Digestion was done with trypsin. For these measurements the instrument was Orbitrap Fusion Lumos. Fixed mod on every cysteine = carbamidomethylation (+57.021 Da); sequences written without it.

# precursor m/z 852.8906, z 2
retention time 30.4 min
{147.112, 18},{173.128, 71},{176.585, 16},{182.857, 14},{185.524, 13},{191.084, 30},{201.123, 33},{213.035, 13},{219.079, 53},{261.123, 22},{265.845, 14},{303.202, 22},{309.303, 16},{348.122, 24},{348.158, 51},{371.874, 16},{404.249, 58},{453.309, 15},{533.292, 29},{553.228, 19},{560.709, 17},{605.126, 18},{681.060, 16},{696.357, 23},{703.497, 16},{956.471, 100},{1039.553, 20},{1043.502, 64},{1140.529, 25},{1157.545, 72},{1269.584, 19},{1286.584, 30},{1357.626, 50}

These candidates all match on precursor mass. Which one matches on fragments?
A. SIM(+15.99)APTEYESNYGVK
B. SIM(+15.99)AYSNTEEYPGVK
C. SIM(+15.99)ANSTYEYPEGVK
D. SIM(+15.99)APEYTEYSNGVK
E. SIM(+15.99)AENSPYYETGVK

SIM(+15.99)AENSPYYETGVK, listed as E.

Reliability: 99%
Annotation:
147.112 → y1
173.128 → a2
191.084 → int(M(+15.99)A-28)
201.123 → b2
219.079 → int(M(+15.99)A)
261.123 → int(PY)
303.202 → y3
348.122 → int(M(+15.99)AE)
348.158 → b3
404.249 → y4
533.292 → y5
553.228 → int(PYYE)
696.357 → y6
956.471 → y8
1043.502 → y9
1157.545 → y10
1286.584 → y11
1357.626 → y12